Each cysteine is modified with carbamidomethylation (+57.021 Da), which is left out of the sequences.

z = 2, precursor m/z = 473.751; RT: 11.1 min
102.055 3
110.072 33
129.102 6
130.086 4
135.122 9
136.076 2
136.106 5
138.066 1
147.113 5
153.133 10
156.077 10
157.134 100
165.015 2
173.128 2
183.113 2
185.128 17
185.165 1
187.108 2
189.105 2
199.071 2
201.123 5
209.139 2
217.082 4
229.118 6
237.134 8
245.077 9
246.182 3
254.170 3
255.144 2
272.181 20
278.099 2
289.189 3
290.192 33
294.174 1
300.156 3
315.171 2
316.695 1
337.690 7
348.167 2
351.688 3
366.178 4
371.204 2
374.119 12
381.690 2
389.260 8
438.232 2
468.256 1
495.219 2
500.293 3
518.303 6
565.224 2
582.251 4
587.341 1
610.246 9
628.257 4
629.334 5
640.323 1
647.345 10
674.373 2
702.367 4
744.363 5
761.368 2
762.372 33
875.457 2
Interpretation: ALDEEVHK[Label:13C(6)], 0.99
Chemical formula: C34[13C]6H65N11O15 | Theoretical neutral mass: 945.4863 Da | Cleavages seen: 7 of 7 | From protein: Glutamine--fructose-6-phosphate aminotransferase [isomerizing] 1 (Gfpt1, P47856) | Protein positions: 68-75 | Organism: Mus musculus | Residues whose order the peaks leave open: none
Peak assignments: y1 = 153.133; y2 = 290.192; y3 = 389.260; y4 = 518.303; y5 = 647.345; y6 = 762.372; y6 2+ = 381.690; y7 = 875.457; y7 2+ = 438.232; b2 = 185.128; b3 = 300.156; y1-H2O = 135.122; y1-NH3 = 136.106; y2-H2O = 272.181; y4-H2O = 500.293; y5-H2O = 629.334; y5-H2O 2+ = 315.171; y6-H2O = 744.363; a2 = 157.134; int. LD-CO = 201.123; int. VH-CO = 209.139; int. DE-CO = 217.082; int. LD = 229.118; int. VH = 237.134; int. DE = 245.077; int. EVH-H2O = 348.167; int. EVH = 366.178; int. DEE = 374.119; int. EEVH = 495.219; E immonium = 102.055; H immonium = 110.072

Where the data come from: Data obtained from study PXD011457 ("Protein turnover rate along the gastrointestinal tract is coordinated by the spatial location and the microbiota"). The sample is from Mus musculus. The sample: treatment: germ-free. Digestion enzyme: trypsin. How were the ions fragmented? By HCD.